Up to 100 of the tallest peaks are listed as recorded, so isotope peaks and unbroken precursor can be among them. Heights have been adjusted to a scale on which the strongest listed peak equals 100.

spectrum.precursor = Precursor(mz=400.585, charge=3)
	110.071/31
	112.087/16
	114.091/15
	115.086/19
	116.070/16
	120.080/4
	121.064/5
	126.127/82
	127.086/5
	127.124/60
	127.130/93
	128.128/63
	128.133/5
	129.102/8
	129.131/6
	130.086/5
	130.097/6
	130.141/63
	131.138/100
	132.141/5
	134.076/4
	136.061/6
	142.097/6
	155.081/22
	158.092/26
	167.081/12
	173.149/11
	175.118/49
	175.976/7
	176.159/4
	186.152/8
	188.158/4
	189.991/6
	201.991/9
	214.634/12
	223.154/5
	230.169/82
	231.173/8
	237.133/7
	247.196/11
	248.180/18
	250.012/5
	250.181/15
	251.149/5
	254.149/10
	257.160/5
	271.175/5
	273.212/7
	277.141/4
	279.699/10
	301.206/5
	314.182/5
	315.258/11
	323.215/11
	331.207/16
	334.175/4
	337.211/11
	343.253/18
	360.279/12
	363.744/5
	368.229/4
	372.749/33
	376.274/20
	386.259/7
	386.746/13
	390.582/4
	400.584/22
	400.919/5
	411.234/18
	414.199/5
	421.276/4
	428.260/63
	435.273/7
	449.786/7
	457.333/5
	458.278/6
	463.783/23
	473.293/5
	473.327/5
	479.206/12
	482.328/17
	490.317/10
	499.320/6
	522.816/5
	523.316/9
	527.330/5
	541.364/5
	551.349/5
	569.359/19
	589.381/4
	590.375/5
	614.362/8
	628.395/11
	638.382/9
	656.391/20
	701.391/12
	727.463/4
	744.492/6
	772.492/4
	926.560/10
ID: [+229.1629]-LRSSVPGVR
Conf.: 99%
Modifications: a TMT 6/10/11-plex tag on the N-terminus | Formula: C49[13C]4H95N16[15N]O14 | Theoretical neutral mass: 1198.7349 Da | Bond coverage: 8 of 8 | Taxon: Homo sapiens | Neutral mass: 1198.733 Da
Identified fragments: 175.118 = y1, 331.207 = y3, 428.260 = y4, 214.634 = y4^2+, 527.330 = y5, 614.362 = y6, 701.391 = y7, 343.253 = b1, 250.181 = b2^2+, 337.211 = b4^2+, 772.492 = b5, 386.746 = b5^2+, 435.273 = b6^2+, 926.560 = b7, 463.783 = b7^2+, 158.092 = y1-17, 257.160 = y2-17, 314.182 = y3-17, 411.234 = y4-17, 482.328 = b2-17, 569.359 = b3-17, 656.391 = b4-17, 315.258 = a1, 744.492 = a5, 400.584 = p^3+, 254.149 = int(VPG), 112.087 = immonium R-17, 230.169 = whole tag, 126.127 = reporter ion, 127.124 = reporter ion, 127.130 = reporter ion, 128.128 = reporter ion, 128.133 = reporter ion, 129.131 = reporter ion, 130.141 = reporter ion, 131.138 = reporter ion, 132.141 = reporter ion isotope, 231.173 = whole tag isotope, 400.919 = p^3+ isotope

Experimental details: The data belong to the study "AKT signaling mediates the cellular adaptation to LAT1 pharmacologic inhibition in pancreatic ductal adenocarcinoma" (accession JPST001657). The sample was obtained from Homo sapiens. The sample was digested using trypsin. MS used: Q Exactive.